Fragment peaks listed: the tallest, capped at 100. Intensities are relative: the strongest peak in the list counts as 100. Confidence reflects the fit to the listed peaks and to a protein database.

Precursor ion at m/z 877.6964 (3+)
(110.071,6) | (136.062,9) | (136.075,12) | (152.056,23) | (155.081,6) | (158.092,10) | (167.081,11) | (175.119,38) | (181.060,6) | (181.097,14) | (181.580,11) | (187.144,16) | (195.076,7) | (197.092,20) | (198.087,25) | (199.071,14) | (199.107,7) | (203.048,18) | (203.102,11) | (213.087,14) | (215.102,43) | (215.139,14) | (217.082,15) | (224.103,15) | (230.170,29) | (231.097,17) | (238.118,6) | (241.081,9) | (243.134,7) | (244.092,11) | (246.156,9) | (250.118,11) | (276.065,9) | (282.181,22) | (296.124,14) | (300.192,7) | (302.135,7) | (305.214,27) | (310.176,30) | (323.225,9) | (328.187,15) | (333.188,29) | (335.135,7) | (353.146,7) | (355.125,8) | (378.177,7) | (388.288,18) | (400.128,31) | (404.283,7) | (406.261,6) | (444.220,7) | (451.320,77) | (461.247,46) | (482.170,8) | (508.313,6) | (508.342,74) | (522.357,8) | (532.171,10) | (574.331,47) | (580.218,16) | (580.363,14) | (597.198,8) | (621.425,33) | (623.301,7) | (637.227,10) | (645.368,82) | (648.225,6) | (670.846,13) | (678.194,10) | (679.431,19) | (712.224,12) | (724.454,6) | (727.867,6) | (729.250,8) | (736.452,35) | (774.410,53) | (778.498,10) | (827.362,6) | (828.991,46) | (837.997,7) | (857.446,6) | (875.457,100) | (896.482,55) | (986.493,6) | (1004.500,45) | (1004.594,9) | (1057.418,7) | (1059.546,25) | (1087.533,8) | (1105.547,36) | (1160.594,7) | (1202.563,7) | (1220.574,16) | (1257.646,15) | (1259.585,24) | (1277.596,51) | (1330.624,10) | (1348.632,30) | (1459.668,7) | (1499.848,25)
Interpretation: (ac)-ATLES(ph)PGM(ox)DDQAGDTETEALQSAR
Conf.: 99%
Protein match: DNA-directed RNA polymerase I subunit RPA49 (Polr1e, Q8K202) | Position in protein: 2-25 | Neutral mass: 2630.067 Da
What each peak is: 175.119 -> y(1) +R, 246.156 -> y(2) +A, 333.188 -> y(3) +S, 461.247 -> y(4) +Q, 574.331 -> y(5) +L, 645.368 -> y(6) +A, 774.410 -> y(7) +E, 875.457 -> y(8) +T, 1004.500 -> y(9) +E, 1105.547 -> y(10) +T, 1220.574 -> y(11) +D, 1277.596 -> y(12) +G, 1348.632 -> y(13) +A, 215.102 -> b(2) +(ac)-AT, 328.187 -> b(3) +L, 158.092 -> y(1)-NH3, 444.220 -> y(4)-NH3, 857.446 -> y(8)-H2O, 986.493 -> y(9)-H2O, 1087.533 -> y(10)-H2O, 1202.563 -> y(11)-H2O, 1259.585 -> y(12)-H2O, 1330.624 -> y(13)-H2O, 1459.668 -> y(14)-NH3, 197.092 -> b(2)-H2O, 310.176 -> b(3)-H2O, 623.301 -> b(6)-H3PO4, 827.362 -> b(8)-H3PO4, 1057.418 -> b(10)-H3PO4, 300.192 -> a(3), 155.081 -> internal-PG, 187.144 -> internal-TL-CO, 199.071 -> internal-DT-H2O, 203.102 -> internal-TE-CO, 213.087 -> internal-TE-H2O, 215.139 -> internal-TL, 217.082 -> internal-DT, 231.097 -> internal-TE, 243.134 -> internal-LE, 244.092 -> internal-DQ, 302.135 -> internal-TEA, 532.171 -> internal-PGM(ox)DD

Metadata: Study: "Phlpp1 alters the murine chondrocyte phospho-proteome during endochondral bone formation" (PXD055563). Sample organism: Mus musculus. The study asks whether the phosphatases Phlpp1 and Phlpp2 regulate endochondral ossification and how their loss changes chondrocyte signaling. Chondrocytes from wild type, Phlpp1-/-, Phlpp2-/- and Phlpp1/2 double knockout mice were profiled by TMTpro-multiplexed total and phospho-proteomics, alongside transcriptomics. Recorded for this sample: material: chondrocytes; extract: phosphopeptide enriched (Fe-NTA); fraction: 09. Proteolytic enzyme: trypsin. Which instrument? Orbitrap Fusion Lumos.